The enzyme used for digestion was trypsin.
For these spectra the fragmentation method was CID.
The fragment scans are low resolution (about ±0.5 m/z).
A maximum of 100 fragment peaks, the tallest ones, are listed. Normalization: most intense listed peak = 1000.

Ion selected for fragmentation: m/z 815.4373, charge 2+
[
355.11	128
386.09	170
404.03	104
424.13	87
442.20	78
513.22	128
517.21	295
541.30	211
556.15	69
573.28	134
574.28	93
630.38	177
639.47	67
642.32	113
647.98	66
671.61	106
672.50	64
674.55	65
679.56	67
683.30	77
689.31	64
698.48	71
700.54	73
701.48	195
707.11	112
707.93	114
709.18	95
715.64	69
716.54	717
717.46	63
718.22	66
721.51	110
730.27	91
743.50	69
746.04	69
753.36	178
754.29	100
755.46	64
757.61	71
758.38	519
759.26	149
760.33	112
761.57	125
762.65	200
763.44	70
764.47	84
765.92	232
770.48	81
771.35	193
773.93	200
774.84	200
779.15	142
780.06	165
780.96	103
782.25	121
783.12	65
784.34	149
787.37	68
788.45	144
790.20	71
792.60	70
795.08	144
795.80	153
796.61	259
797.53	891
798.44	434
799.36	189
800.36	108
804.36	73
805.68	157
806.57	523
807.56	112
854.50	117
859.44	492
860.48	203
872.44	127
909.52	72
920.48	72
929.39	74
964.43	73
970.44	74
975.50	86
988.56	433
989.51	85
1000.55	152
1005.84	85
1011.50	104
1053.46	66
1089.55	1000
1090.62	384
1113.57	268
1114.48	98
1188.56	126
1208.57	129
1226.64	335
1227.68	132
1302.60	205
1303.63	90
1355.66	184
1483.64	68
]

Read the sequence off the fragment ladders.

For the precursor at m/z 815.4373 in charge state 2+, the neutral mass is 1628.860 Da.

For the y series, read from the C-terminus and start from water plus a proton (19.018):
y ion 517.21: +498.19 = an open gap
y ion 630.38: +113.17 = L/I
y ion 701.48: +71.10 = A
y ion 758.38: +56.90 = G
y ion 859.44: +101.06 = T
y ion 988.56: +129.12 = E
y ion 1089.55: +100.99 = T
y ion 1188.56: +99.01 = V
y ion 1302.60: +114.04 = tentatively N, or G + G
Mass difference, last y ion to MH+: 327.27 = an open gap

Start at 1.007 (a proton) and follow the b series from the N-terminus:
b ion 442.20: +441.19 = an open gap
b ion 541.30: +99.10 = V
b ion 642.32: +101.02 = T
b ion 771.35: +129.03 = E
b ion 872.44: +101.09 = T
b ion 929.39: +56.95 = G
b ion 1000.55: +71.16 = A
b ion 1113.57: +113.02 = L/I
b ion 1226.64: +113.07 = L/I
b ion 1355.66: +129.02 = E
b ion 1483.64: +127.98 = K/Q
From the last b ion to the whole peptide (MH+, less water): 128.22 = K/Q

These steps get as far as [gap 327.27][gap 114.04]VTETGALLE(K/Q)(K/Q), leaving the gaps open. L stands for leucine or isoleucine, which have the same mass.

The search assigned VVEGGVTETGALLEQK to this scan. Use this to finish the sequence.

The gap of 327.27 is VVE, calculated 327.179.
The gap of 114.04 is GG, calculated 114.043.
The peptide's calculated mass is 1628.862 Da.

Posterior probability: 99%
Marked peaks:
517.21: y4
630.38: y5
701.48: y6
758.38: y7
859.44: y8
988.56: y9
1089.55: y10
1188.56: y11
1302.60: y13
716.54: y14++
765.92: y15++
442.20: b5
541.30: b6
642.32: b7
771.35: b8
872.44: b9
929.39: b10
1000.55: b11
1113.57: b12
1226.64: b13
1355.66: b14
1483.64: b15
683.30: y6-H2O
970.44: y9-H2O
424.13: b5-H2O
753.36: b8-H2O
1208.57: b13-H2O
513.22: a6
806.57: precursor-H2O++
754.29: b8-H2O isotope
759.26: y7 isotope
860.48: y8 isotope
989.51: y9 isotope
1090.62: y10 isotope
1114.48: b12 isotope
1303.63: y13 isotope